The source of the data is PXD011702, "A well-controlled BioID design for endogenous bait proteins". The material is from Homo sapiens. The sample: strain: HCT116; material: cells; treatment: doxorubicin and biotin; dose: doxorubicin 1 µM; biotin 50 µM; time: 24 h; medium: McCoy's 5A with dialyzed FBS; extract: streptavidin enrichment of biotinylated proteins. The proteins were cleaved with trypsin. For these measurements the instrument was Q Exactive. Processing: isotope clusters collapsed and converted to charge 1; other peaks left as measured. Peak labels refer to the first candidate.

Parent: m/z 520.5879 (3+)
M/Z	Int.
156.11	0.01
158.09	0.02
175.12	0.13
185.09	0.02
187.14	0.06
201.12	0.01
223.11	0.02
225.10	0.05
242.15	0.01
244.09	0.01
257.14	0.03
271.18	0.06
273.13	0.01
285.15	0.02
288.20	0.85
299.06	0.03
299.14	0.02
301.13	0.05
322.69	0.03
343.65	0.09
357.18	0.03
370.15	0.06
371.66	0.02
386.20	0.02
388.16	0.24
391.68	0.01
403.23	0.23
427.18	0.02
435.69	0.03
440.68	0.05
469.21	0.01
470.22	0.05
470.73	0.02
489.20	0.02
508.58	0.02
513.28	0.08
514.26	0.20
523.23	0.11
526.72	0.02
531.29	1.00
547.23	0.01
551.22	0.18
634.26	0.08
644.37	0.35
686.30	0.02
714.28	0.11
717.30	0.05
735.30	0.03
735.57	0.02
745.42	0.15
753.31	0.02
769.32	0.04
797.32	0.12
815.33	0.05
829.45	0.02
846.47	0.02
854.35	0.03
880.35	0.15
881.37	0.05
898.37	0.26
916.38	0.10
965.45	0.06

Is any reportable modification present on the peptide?
No, nothing to report.

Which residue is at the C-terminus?
That is arginine (R).

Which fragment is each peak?
175.12 is y_1 | 288.20 is y_2 | 403.23 is y_3 | 531.29 is y_4 | 644.37 is y_5 | 322.69 is y_5^2+ | 745.42 is y_6 | 846.47 is y_7 | 388.16 is b_3 | 551.22 is b_4 | 714.28 is b_5 | 815.33 is b_6 | 916.38 is b_7 | 158.09 is y_1-NH3 | 271.18 is y_2-NH3 | 386.20 is y_3-NH3 | 513.28 is y_4-H2O | 514.26 is y_4-NH3 | 257.14 is y_4-H2O^2+ | 370.15 is b_3-H2O | 797.32 is b_6-H2O | 898.37 is b_7-H2O | 223.11 is a_2 | 523.23 is a_4 | 225.10 is internal-SH | 242.15 is internal-IQ | 244.09 is internal-QD | 273.13 is internal-HY-CO | 301.13 is internal-HY | 357.18 is internal-IQD

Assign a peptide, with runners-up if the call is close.
YSHYYTTIQDLR
Assignment confidence: confident, 99%

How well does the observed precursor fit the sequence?
The m/z calculates to 520.5878, so the error is +0.2 ppm.

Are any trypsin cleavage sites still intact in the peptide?
None present.

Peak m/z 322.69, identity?
The peak at m/z 322.69 is the ion y_5^2+, which here means the last 5 residues (IQDLR), charge 2+.